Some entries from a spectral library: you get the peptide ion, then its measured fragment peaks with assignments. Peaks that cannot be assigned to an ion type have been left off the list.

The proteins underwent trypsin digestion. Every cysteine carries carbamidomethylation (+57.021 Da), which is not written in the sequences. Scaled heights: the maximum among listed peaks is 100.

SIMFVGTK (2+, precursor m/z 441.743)
104.055 7 imm M
120.083 7 imm F
130.089 6 y1-17
147.115 10 y1
173.131 100 a2
201.127 11 b2
217.135 2 internal-IM-28
219.150 10 internal-FV-28
230.151 6 y2-18
240.135 2 internal-VGT-18
245.131 1 internal-IM
247.145 6 internal-FV
248.163 11 y2
251.122 47 internal-MF-28
258.145 2 internal-VGT
279.117 24 internal-MF
287.175 9 y3-18
305.183 36 y3
332.160 2 b3
378.188 2 internal-MFV
386.241 5 y4-18
404.248 27 y4
533.310 3 y5-18
551.319 20 y5
664.351 2 y6-18
682.351 45 y6
Certainty: confident

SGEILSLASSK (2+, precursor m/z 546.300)
86.099 100 imm L/I
145.063 59 b2
274.103 83 b3
300.154 29 internal-GEI
369.176 29 b4-18
392.209 71 y4
505.294 31 y5
574.328 17 y6-18
592.326 82 y6
687.402 13 y7-18
705.402 94 y7
800.474 19 y8-18
818.487 29 y8
Certainty: confident